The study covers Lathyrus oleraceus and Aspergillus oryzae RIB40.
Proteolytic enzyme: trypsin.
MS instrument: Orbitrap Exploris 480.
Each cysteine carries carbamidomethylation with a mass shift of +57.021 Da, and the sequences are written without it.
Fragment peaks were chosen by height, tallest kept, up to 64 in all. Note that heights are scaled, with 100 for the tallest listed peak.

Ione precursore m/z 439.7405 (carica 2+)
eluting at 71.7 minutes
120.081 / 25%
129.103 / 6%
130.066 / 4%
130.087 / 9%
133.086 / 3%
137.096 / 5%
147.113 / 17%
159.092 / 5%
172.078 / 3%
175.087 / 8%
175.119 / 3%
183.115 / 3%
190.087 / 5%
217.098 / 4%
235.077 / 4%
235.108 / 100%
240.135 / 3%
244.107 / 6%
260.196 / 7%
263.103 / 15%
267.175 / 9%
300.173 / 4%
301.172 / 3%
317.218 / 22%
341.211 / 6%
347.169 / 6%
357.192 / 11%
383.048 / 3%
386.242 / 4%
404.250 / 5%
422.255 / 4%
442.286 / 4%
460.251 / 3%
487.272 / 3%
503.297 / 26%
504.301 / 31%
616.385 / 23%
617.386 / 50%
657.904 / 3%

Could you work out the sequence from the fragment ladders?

Taking the precursor at m/z 439.7405 with its charge of 2+, we get a neutral mass of 877.466 Da.

y ladder (C-terminus first), start = water + proton (19.018):
y1 147.113: +128.095 = K
y2 260.196: +113.083 = L/I
y3 317.218: +57.022 = G
y4 503.297: +186.079 = W
y5 616.385: +113.088 = L/I
Final y -> MH+: 262.09 = a gap, perhaps D + F, or M + M

Partial sequence: <262.09>LWGLK. L = Leu or Ile.

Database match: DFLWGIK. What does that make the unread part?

- DF: calculated 262.095, observed 262.09
The peptide's calculated mass is 877.470 Da.

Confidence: 98%
Ion assignments:
120.081 imm(F)
129.103 y1-H2O
130.087 y1-NH3
147.113 y1
159.092 imm(W)
235.108 a2
244.107 internal-WG
260.196 y2
263.103 b2
300.173 internal-LW
317.218 y3
357.192 internal-LWG
503.297 y4
616.385 y5